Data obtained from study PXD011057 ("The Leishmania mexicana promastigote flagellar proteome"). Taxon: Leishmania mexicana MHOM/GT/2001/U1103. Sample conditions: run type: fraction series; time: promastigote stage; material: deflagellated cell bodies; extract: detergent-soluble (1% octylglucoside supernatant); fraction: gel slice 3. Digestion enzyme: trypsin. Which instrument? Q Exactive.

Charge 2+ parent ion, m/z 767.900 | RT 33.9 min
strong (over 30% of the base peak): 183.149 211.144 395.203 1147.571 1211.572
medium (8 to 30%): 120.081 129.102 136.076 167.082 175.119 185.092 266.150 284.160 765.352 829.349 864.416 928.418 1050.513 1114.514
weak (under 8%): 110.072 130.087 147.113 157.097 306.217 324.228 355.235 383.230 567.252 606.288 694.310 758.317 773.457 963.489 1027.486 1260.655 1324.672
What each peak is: 175.119 y1 +R, 395.203 y3 +GY, 758.317 y6 +TM(+15.99)D, 829.349 y7 +A, 928.418 y8 +V, 1027.486 y9 +V, 1114.514 y10 +S, 1211.572 y11 +P, 606.288 y11²⁺, 211.144 b2 +LP, 324.228 b3 +I, 694.310 y6-CH4SO, 765.352 y7-CH4SO, 864.416 y8-CH4SO, 963.489 y9-CH4SO, 1147.571 y11-CH4SO, 1260.655 y12-CH4SO, 306.217 b3-H2O, 183.149 a2, 157.097 internal PS-CO, 167.082 internal PS-H2O, 185.092 internal PS, 266.150 internal PSV-H2O, 284.160 internal PSV, 383.230 internal PSVV, 136.076 imm. Y
Interpretation: LPIPSVVATM(+15.99)DGYR (99%)
Modifications: oxidation on M10
Molecular formula: C68H111N17O21S
Theoretical neutral mass: 1533.7861 Da
Explained intensity: 91%
Cleavages seen: 9 of 13
Precursor neutral mass: 1533.785 Da
Stretches of unproven order: L1-P2, T9-D11, G12-Y13